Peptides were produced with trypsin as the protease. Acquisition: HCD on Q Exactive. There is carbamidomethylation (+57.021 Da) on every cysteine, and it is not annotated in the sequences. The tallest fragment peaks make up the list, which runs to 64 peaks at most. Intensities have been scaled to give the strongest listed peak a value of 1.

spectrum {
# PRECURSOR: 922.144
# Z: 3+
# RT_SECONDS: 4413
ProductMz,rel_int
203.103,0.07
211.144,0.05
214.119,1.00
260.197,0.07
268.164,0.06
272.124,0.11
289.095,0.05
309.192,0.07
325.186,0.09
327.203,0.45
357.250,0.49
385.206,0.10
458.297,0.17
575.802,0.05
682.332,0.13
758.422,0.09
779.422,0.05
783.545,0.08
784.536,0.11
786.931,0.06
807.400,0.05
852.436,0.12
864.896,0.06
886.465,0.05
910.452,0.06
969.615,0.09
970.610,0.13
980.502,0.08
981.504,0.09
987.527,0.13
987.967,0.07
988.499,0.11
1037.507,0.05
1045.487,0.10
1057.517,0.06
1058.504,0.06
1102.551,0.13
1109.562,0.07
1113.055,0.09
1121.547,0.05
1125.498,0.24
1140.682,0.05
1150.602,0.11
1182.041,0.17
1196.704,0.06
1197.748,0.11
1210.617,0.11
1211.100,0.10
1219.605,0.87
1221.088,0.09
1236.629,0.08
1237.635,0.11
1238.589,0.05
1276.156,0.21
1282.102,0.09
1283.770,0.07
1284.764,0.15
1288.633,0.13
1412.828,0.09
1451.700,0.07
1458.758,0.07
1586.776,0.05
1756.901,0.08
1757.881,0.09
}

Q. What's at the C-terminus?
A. Lysine (K).

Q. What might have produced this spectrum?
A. NVLPVQGYHGIQGLWDTQNWTPLK
Certainty: 0.99

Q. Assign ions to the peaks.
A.
m/z 214.119: b2
m/z 1219.605: y21^2
m/z 357.250: y3
m/z 327.203: b3
m/z 1276.156: y22^2
m/z 458.297: y4
m/z 682.332: PVQGYH internal
m/z 1102.551: y9
m/z 1288.633: y10
m/z 987.527: y8
m/z 1210.617: y21-H2O^2
m/z 1211.100: y21-NH3^2
m/z 758.422: y6
m/z 325.186: PVQ internal
m/z 1756.901: y15
m/z 260.197: y2
m/z 309.192: b3-H2O
m/z 1057.517: y18^2
m/z 1121.547: y19^2
m/z 211.144: LP internal

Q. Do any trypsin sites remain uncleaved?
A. No, none.

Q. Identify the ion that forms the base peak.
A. The ion b2 accounts for m/z 214.119: the first 2 residues (NV), charge 1+.

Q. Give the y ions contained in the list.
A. y2, y3, y4, y6, y8, y9, y10, y15, y18, y19, y21 and y22.